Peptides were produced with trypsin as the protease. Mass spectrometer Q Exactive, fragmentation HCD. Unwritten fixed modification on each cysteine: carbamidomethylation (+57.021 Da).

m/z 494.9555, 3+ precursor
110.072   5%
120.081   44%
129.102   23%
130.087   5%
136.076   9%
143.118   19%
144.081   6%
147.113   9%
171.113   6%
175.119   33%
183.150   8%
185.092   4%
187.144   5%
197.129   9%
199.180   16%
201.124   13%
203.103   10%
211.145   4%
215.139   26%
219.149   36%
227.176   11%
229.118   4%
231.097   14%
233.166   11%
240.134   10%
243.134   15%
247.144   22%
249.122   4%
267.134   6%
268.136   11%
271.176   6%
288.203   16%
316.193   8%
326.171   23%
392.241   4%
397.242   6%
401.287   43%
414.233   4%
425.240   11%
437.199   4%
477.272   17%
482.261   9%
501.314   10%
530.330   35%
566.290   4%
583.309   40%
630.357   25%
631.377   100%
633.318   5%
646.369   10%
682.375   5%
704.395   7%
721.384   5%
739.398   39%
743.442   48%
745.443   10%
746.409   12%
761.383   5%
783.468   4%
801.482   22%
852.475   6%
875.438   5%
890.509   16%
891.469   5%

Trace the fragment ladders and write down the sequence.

Precursor: m/z 494.9555; charge: 3+; neutral mass: 1481.845 Da.

y series, C-terminal end first, starting from the mass of water plus a proton (19.018):
y1 175.119: +156.101 = R
y2 288.203: +113.084 = L/I
y3 401.287: +113.084 = L/I
y4 530.330: +129.043 = E
y5 631.377: +101.047 = T
y7 801.482: +170.105 = a mass that would fit A + V, or G + L/I
Gap between the last y ion and the whole peptide (MH+): 681.37 = a gap (residues unknown)

The b ions, taken from the N-terminus, build up from a proton (1.007):
b 583.309: +582.302 = a gap (residues unknown)
b 682.375: +99.066 = V
b 739.398: +57.023 = G
b 852.475: +113.077 = L/I

Putting the steps together: <gap 582.302>VGLTELLR. This is not a full sequence. L = Leu or Ile.

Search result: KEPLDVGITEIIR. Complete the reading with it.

KEPLD accounts for the 582.302 gap (calc. 582.301).
Calculated mass 1481.845 Da; observed 1481.845 Da.

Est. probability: 99%
Ions assigned: 143.118 is int GI-CO, 171.113 is int GI, 175.119 is y_1, 183.150 is int PL-CO, 187.144 is int IT-CO, 197.129 is int IT-H2O, 199.180 is int II-CO, 201.124 is int LD-CO, 203.103 is int TE-CO, 211.145 is int PL, 215.139 is int IT, 227.176 is int II, 229.118 is int LD, 231.097 is int TE, 240.134 is b_2-H2O, 243.134 is int EI, 271.176 is y_2-NH3, 288.203 is y_2, 316.193 is y_5^2, 326.171 is int PLD, 392.241 is y_7-H2O^2, 401.287 is y_3, 425.240 is int PLDV, 477.272 is b_9^2, 482.261 is int PLDVG, 530.330 is y_4, 583.309 is b_5, 631.377 is y_5, 682.375 is b_6, 721.384 is b_7-H2O, 739.398 is b_7, 783.468 is y_7-H2O, 801.482 is y_7, 852.475 is b_8